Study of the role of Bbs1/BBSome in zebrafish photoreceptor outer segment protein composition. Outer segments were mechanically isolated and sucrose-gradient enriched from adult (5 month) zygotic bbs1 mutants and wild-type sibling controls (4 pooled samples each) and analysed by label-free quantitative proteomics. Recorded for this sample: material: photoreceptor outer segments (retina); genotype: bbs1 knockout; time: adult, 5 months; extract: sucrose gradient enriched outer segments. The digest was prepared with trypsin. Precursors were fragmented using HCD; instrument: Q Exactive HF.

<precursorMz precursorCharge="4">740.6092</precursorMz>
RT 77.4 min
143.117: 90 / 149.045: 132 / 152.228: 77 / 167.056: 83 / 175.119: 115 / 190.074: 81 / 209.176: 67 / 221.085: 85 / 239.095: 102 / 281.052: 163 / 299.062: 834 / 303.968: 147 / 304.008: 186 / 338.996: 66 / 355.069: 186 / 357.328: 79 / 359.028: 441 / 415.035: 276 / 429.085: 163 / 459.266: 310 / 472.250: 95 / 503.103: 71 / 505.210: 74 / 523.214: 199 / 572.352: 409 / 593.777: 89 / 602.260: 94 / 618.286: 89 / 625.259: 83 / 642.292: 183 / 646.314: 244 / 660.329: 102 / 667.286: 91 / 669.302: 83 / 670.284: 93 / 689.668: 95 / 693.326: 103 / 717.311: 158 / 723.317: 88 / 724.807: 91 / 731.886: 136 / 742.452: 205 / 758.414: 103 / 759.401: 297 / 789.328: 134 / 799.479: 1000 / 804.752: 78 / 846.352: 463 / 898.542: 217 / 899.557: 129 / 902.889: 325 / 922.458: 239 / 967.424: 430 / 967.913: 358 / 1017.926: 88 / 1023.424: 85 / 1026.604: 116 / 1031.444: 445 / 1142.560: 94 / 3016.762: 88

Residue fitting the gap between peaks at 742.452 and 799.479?
The peaks are 57.027 apart, matching glycine (G) with residue mass 57.021.

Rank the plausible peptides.
RVTDDARENEM[+15.9949]DENLEQVGGIIGNLR, probability 0.99

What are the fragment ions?
175.119 [y1] | 459.266 [y4] | 572.352 [y5] | 742.452 [y7] | 799.479 [y8] | 898.542 [y9] | 1026.604 [y10] | 472.250 [b4] | 593.777 [b10²⁺] | 667.286 [b11²⁺] | 724.807 [b12²⁺] | 789.328 [b13²⁺] | 846.352 [b14²⁺] | 902.889 [b15²⁺] | 602.260 [b15³⁺] | 967.424 [b16²⁺] | 1031.444 [b17²⁺] | 1142.560 [y20-H2O²⁺]

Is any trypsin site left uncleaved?
2 missed: after R1 and R7.

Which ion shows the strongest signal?
m/z 799.479 is identified as y8, representing the last 8 residues (GGIIGNLR), charge 1+.

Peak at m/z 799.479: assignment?
That peak, m/z 799.479, is y8: the last 8 residues (GGIIGNLR), charge 1+.

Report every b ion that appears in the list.
b4, b10, b11, b12, b13, b14, b15, b16 and b17.